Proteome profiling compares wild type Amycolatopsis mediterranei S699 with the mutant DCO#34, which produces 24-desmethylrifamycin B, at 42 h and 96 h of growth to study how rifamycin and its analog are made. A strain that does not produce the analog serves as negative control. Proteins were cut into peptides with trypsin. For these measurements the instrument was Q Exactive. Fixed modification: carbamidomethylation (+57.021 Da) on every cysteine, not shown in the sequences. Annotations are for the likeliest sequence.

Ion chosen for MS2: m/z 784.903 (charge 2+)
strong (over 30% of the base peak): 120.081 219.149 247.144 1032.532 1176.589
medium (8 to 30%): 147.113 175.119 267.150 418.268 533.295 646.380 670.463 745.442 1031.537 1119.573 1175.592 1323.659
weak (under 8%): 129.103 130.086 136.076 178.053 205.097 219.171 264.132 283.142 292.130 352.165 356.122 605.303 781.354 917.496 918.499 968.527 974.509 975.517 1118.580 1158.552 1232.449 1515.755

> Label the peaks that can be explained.
147.113 y1, 418.268 y4, 533.295 y5, 646.380 y6, 745.442 y7, 917.496 y9, 974.509 y10, 1031.537 y11, 1118.580 y12, 1175.592 y13, 247.144 b2, 129.103 y1-18, 130.086 y1-17, 1158.552 y13-17, 219.149 a2, 205.097 int. FG, 292.130 int. FGS, 352.165 int. FFG, 120.081 imm F

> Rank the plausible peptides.
VFFGSGGGDVIDTAVK (prob. 0.99)

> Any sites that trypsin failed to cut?
No site was missed.

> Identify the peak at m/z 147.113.
The peak at m/z 147.113 is assigned to y1, which represents the last residue (K), charge 1+.

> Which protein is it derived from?
Adenosylmethionine-8-amino-7-oxononanoate transaminase (RAM_40360, A0A9R0UCZ0), residues 102 to 117.